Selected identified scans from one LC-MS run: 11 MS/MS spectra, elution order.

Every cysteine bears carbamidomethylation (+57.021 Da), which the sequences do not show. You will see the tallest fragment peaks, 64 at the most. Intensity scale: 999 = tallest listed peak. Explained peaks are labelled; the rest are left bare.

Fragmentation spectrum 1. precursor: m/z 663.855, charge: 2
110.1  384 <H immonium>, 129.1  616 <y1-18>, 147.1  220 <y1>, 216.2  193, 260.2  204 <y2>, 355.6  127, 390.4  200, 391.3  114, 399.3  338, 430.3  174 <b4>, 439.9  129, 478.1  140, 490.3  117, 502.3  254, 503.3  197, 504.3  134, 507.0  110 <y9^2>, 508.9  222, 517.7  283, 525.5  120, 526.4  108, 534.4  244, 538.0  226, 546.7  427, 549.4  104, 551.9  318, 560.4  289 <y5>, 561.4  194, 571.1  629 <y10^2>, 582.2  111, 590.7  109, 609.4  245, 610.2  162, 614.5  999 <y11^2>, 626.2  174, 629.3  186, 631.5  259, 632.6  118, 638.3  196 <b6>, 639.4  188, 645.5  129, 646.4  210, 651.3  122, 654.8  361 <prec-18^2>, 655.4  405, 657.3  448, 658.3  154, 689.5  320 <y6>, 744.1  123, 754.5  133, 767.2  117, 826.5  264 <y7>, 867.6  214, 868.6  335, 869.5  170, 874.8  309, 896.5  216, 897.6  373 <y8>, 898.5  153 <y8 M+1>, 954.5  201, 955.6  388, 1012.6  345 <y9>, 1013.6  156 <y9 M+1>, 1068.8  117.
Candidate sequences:
- VSKDAHEATQLK [99%]
PTMs: none | Chemical formula: C56H95N17O20 | Calculated monoisotopic mass: 1325.6939 Da | Share of listed intensity explained: 38% | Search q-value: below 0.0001

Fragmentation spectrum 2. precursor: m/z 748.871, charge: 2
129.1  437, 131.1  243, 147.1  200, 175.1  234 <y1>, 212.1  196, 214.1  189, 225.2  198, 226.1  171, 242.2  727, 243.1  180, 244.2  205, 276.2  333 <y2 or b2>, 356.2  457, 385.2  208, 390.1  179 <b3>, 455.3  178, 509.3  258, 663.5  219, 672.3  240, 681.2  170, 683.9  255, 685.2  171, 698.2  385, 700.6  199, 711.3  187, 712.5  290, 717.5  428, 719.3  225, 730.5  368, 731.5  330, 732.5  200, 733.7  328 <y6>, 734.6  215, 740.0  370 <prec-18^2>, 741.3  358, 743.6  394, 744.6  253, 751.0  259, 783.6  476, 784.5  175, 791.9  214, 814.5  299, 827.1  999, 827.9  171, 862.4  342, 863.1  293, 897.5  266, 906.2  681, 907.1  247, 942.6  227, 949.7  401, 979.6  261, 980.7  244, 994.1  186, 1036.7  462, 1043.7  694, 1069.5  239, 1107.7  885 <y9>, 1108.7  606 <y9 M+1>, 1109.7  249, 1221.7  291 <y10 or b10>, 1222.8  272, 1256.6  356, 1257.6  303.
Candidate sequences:
- M[+15.9949]KNPNYFVNPTR [90%]
PTMs: oxidation on M1 | Chemical formula: C66H101N19O19S | Calculated monoisotopic mass: 1495.7242 Da | Share of listed intensity explained: 16% | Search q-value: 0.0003

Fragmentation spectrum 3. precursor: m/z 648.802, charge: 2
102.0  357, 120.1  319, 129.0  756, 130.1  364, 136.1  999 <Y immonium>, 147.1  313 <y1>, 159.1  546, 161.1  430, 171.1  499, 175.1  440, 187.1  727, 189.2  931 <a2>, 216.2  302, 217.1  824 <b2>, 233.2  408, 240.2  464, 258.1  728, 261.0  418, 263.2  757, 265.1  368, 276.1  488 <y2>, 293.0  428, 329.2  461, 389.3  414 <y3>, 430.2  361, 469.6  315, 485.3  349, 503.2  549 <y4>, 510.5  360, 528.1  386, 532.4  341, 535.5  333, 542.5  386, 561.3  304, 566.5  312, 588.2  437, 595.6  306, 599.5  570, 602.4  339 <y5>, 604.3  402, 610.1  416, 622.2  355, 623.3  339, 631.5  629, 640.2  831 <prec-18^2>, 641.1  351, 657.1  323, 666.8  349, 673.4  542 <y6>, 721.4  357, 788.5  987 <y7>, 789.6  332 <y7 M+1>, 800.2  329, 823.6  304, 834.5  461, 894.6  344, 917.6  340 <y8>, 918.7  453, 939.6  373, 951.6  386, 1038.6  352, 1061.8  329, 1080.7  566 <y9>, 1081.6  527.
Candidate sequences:
- SEYEDAVNLEK [99%]
PTMs: none | Chemical formula: C55H85N13O23 | Calculated monoisotopic mass: 1295.5881 Da | Share of listed intensity explained: 29% | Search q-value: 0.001

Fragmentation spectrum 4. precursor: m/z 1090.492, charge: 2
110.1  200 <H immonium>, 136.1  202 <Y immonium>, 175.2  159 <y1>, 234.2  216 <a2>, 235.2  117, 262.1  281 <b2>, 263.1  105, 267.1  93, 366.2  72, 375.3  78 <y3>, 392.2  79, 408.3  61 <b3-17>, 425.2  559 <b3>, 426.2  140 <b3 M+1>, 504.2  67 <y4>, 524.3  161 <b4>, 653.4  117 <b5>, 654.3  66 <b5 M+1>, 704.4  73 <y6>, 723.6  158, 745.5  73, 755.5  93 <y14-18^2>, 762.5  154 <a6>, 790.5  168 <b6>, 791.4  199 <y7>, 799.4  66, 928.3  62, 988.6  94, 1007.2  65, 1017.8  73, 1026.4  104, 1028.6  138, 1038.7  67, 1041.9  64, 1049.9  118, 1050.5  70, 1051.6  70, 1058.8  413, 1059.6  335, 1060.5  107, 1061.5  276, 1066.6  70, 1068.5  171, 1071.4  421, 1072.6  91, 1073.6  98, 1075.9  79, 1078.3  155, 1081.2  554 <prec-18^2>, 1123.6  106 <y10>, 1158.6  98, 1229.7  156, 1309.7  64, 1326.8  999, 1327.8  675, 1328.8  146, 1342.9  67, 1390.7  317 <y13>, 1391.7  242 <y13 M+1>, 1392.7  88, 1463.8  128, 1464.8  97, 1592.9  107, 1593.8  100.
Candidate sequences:
- NFYVEHPAVANM[+15.9949]SAEEAER [99%]
PTMs: oxidation on M12 | Chemical formula: C93H138N26O33S | Calculated monoisotopic mass: 2178.9640 Da | Share of listed intensity explained: 39% | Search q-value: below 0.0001

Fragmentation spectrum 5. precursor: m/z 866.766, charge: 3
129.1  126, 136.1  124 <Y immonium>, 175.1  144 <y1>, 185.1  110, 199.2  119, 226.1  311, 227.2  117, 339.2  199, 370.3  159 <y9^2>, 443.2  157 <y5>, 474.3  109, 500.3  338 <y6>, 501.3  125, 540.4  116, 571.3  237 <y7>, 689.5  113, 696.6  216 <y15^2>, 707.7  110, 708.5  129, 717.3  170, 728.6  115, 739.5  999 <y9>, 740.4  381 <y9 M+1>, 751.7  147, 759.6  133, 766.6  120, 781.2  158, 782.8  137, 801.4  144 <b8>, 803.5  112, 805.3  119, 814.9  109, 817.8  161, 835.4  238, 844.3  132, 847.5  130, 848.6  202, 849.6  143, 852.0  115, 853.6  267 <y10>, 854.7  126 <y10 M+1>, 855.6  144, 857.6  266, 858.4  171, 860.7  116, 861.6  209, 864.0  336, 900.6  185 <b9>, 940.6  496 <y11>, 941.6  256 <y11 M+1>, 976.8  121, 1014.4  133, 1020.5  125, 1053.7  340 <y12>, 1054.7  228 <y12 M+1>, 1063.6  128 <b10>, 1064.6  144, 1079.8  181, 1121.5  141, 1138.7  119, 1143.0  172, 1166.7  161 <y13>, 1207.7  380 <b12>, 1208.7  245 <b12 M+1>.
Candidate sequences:
- GLENSKGDVYGSPQILSNPAAGPGGGR [99%]
PTMs: none | Chemical formula: C110H176N34O39 | Calculated monoisotopic mass: 2597.2834 Da | Share of listed intensity explained: 47% | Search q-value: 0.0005

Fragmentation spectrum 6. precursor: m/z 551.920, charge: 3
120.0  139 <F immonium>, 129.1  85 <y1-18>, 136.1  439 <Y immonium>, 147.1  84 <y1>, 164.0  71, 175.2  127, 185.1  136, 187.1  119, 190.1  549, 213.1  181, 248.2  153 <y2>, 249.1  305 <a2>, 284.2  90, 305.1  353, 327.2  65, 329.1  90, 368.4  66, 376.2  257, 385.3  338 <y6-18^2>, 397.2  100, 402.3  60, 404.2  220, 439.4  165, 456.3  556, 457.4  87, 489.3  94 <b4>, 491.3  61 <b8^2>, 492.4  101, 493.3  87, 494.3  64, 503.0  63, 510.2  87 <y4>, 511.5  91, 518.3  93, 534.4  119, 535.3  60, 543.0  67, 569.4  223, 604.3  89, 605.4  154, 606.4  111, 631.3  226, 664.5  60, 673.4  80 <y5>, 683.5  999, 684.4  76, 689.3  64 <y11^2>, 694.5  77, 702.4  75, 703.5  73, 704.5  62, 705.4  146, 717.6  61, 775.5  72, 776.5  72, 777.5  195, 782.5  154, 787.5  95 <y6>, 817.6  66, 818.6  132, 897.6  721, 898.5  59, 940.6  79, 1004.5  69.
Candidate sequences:
- LYPDYSQNYFDTK [99%]
PTMs: none | Chemical formula: C77H104N16O25 | Calculated monoisotopic mass: 1652.7359 Da | Share of listed intensity explained: 20% | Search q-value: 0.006

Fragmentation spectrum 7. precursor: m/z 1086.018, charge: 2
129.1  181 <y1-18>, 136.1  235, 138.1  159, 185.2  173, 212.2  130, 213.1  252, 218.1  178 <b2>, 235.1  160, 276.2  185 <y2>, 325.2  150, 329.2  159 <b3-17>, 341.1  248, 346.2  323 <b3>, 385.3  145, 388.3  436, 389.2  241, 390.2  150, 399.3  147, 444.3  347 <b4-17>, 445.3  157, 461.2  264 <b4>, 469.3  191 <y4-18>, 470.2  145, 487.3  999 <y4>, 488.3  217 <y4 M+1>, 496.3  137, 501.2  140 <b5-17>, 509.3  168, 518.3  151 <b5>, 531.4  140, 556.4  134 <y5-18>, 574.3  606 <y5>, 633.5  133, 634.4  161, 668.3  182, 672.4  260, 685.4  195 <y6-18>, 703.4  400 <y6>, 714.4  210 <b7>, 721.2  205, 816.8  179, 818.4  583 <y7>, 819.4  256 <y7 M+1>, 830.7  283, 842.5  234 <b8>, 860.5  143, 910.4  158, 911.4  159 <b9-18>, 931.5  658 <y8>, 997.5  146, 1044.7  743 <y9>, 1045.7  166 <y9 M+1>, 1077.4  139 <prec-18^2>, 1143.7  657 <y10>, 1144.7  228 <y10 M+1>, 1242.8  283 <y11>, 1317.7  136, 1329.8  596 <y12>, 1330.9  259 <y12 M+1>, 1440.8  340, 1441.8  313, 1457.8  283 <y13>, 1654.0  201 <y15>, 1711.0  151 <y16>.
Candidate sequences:
- CGQDGPVQSVVLLDESPNEK [99%]
PTMs: only the fixed ones | Chemical formula: C90H147N25O35S | Calculated monoisotopic mass: 2170.0212 Da | Share of listed intensity explained: 64% | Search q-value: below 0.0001

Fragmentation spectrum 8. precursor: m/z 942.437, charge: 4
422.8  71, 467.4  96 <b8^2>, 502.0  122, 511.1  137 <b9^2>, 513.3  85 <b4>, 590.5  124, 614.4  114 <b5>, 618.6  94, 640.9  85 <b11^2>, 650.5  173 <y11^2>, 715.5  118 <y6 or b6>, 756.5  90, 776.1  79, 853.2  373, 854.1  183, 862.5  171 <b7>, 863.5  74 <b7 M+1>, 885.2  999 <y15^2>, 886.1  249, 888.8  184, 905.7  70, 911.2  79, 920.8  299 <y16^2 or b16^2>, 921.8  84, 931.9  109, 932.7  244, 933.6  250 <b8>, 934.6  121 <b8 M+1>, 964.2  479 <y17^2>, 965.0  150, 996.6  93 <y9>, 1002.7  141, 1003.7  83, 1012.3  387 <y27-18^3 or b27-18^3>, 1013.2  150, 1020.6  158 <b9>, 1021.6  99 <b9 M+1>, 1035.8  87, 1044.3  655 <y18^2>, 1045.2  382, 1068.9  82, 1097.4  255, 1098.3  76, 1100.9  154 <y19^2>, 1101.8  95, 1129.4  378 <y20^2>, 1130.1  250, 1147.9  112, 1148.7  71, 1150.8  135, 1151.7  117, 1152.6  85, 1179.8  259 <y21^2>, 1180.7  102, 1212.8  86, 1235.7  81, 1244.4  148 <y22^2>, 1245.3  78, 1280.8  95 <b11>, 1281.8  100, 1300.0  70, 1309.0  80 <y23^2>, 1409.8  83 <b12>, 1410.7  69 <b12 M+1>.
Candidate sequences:
- RQEVTTFASMEETGLCSAPQEDM[+15.9949]RPPSAPFQPR [99%]
PTMs: oxidation on M23 | Chemical formula: C158H248N46O55S3 | Calculated monoisotopic mass: 3765.7185 Da | Share of listed intensity explained: 54% | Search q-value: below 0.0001

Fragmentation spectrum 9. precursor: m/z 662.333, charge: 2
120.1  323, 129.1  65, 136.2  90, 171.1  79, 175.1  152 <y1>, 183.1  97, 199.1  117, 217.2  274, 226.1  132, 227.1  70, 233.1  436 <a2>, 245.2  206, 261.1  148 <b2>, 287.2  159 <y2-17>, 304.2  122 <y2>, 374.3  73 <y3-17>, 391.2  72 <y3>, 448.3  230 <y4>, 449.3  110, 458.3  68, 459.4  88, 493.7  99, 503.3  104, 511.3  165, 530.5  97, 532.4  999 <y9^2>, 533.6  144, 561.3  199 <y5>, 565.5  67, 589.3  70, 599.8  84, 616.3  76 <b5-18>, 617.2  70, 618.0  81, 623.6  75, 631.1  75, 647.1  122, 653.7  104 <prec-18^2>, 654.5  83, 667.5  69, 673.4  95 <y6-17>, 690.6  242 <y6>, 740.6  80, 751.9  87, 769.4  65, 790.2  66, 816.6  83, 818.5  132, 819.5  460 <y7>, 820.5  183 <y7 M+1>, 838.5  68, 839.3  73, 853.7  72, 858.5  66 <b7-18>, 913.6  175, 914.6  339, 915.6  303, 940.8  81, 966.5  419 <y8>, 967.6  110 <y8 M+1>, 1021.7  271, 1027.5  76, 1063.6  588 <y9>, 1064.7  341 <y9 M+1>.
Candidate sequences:
- FLPFEELGSER [99%]
PTMs: none | Chemical formula: C61H90N14O19 | Calculated monoisotopic mass: 1322.6507 Da | Share of listed intensity explained: 51% | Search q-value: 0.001

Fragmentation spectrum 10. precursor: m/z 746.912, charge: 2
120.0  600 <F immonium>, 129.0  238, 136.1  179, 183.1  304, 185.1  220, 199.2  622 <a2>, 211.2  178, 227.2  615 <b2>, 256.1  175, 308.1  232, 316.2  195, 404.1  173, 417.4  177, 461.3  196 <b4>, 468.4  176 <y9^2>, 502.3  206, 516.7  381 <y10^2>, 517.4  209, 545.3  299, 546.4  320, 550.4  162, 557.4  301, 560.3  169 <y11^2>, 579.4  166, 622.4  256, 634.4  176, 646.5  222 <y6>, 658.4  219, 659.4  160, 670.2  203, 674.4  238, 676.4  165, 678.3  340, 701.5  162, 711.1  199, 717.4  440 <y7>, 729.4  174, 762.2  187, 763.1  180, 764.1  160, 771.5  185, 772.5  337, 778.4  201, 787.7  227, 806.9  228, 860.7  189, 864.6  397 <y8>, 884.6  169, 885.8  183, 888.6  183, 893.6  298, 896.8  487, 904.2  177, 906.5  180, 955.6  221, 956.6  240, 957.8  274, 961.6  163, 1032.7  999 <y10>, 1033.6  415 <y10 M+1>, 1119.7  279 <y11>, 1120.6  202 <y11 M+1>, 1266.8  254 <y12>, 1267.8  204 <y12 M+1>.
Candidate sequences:
- LLFSPAFALAASER [99%]
PTMs: none | Chemical formula: C70H109N17O19 | Calculated monoisotopic mass: 1491.8086 Da | Share of listed intensity explained: 37% | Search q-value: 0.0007

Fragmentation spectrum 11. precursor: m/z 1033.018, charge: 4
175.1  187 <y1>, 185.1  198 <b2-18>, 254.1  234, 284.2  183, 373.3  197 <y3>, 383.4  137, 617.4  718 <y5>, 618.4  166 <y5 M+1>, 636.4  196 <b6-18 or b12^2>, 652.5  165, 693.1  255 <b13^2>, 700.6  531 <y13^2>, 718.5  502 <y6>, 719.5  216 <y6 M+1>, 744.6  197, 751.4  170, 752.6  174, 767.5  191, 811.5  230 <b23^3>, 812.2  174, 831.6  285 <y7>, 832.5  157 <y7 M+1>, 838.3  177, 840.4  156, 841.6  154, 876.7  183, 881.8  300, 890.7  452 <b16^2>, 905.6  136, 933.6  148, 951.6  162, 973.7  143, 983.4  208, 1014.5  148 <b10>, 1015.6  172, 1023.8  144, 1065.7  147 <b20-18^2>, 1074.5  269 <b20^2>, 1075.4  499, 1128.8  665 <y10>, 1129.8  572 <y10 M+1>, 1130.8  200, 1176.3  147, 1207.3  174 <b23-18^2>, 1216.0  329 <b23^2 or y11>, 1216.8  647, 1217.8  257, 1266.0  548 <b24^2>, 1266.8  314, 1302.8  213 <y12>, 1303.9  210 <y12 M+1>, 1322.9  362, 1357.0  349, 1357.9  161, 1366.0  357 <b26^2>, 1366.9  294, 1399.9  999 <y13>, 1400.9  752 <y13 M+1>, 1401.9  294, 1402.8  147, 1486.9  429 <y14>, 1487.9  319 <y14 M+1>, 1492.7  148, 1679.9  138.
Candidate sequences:
- TTEGQHSASDKEIFFTPSPSPEGVLSPSSPSLLTPFPTR [99%]
PTMs: none | Chemical formula: C184H282N46O62 | Calculated monoisotopic mass: 4128.0328 Da | Share of listed intensity explained: 58% | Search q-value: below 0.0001

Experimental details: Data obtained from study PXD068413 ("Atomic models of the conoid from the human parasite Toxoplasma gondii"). Sampled organism(s): Toxoplasma gondii. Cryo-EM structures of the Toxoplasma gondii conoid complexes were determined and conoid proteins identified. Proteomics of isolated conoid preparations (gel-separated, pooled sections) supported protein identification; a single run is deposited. Digestion protease: trypsin. Mass spectrometer: Orbitrap Eclipse. MS2 resolution: low (0.5 m/z tolerance).